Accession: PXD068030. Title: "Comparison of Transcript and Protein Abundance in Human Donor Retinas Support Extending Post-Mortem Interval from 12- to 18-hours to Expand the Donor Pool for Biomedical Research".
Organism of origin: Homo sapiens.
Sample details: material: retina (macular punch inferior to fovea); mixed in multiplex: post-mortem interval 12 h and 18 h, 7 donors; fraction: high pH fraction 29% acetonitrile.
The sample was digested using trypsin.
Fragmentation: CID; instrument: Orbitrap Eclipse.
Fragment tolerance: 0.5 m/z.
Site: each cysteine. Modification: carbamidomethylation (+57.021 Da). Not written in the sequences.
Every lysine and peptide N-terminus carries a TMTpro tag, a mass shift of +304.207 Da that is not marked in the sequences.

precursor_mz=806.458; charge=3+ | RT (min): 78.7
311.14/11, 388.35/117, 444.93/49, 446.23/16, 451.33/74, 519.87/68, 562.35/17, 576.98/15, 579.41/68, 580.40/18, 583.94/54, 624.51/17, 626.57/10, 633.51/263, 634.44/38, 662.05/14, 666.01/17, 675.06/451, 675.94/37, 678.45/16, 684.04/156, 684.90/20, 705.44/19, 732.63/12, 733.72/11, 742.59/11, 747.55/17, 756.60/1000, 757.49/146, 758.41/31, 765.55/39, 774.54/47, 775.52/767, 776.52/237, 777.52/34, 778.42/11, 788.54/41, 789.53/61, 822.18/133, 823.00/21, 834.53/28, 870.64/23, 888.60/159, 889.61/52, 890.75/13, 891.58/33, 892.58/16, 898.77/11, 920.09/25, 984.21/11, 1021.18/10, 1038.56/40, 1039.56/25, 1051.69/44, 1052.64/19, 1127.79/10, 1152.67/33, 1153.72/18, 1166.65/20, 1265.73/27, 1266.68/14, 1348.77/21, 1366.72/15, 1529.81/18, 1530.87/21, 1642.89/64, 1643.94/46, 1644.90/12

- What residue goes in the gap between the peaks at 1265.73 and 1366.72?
  The residue matching the gap of 100.99 is threonine (T), residue mass 101.05.

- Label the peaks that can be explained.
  [(756.60, "b11-H2O(2+)"), (775.52, "y4"), (675.06, "b10-H2O(2+)"), (633.51, "b9(2+)"), (776.52, "y4+i"), (888.60, "y5"), (684.04, "b10(2+)"), (822.18, "b12(2+)"), (388.35, "y4(2+)"), (451.33, "y1"), (519.87, "b7(2+)"), (579.41, "y2"), (1642.89, "b12"), (583.94, "b8(2+)"), (889.61, "y5+i"), (444.93, "y5(2+)"), (1643.94, "b12+i"), (1051.69, "y6"), (1038.56, "b7"), (765.55, "b11(2+)"), (891.58, "b6"), (1152.67, "y7"), (834.53, "b5"), (1265.73, "b9"), (920.09, "b14(2+)"), (1039.56, "b7+i"), (1530.87, "b11+i"), (1348.77, "b10-H2O"), (1166.65, "b8"), (705.44, "b4"), (1052.64, "y6+i"), (1153.72, "y7+i"), (580.40, "y2+i"), (1529.81, "b11"), (892.58, "b6+i"), (1366.72, "b10"), (1266.68, "b9+i")]

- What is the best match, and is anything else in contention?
  1) SLEAEGFQVTYLPVQK (prob. 0.99)

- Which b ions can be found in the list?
  b4, b5, b6, b7, b8, b9, b10, b11, b12 and b14.

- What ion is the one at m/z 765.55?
  m/z 765.55: b11(2+), the first 11 residues (SLEAEGFQVTY), charge 2+.

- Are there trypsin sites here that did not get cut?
  The peptide contains none.

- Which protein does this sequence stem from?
  Cysteine desulfurase (NFS1, Q9Y697), residues 165 to 180.